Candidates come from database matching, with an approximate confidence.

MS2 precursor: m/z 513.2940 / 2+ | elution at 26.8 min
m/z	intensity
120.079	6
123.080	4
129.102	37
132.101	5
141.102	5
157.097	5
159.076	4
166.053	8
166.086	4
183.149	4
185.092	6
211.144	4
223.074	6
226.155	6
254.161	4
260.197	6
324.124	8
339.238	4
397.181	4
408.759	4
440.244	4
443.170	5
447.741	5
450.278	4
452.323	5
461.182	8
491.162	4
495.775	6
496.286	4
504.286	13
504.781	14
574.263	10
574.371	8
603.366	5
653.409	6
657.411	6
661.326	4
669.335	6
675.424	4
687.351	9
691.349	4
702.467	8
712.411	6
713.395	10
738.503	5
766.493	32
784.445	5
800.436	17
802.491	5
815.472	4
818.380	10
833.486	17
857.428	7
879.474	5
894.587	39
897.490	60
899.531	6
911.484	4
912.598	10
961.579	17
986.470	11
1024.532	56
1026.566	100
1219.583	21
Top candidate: KPLLLHTGM(ox) (0.99)
Modified residues: oxidation on M9; Mass error: -0.5 ppm; From protein: NIF3-like protein 1 (NIF3L1, Q9GZT8); Protein's organism: Homo sapiens
Assignments: 159.076 = y2-CH4SO | 166.053 = y1 | 223.074 = y2 | 226.155 = b2 | 324.124 = y3 | 339.238 = b3 | 397.181 = y4-CH4SO | 440.244 = y8-H2O++ | 443.170 = y4-H2O | 452.323 = b4 | 461.182 = y4 | 504.286 = precursor-H2O++ | 504.781 = precursor-NH3++ | 574.263 = y5 | 574.371 = PLLLH internal | 669.335 = y6-H2O | 675.424 = PLLLHT internal | 687.351 = y6 | 702.467 = b6 | 800.436 = y7 | 833.486 = y8-CH4SO | 879.474 = y8-H2O | 897.490 = y8

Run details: Taxonomy: Homo sapiens. The peptides were analyzed without enzymatic digestion. The instrument in this experiment was Q Exactive.